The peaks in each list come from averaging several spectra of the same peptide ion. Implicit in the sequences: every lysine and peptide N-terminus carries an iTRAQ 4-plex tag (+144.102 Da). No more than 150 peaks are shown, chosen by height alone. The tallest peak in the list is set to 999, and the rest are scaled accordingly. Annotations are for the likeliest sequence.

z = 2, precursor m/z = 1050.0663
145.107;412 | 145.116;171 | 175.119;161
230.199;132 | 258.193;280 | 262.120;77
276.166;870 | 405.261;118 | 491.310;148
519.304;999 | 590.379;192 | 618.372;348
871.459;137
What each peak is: [(145.107, "tag ion"), (175.119, "y1"), (230.199, "a1"), (258.193, "b1"), (262.120, "int. FN"), (276.166, "y2"), (405.261, "b2"), (491.310, "a3"), (519.304, "b3"), (590.379, "a4"), (618.372, "b4"), (871.459, "y8")]
What it could be:
* IFNVLGEPVDNLGPVDTR (0.90)
Modified residues: only the fixed ones; Calculated monoisotopic mass: 2098.1181 Da; From protein: ATP synthase subunit beta, chloroplastic (atpB, P19366); Residues: 110-127; Order not fixed by the main ion series: L5-D10, N11-D16

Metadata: The sample was obtained from Arabidopsis thaliana. Fragmentation type: HCD.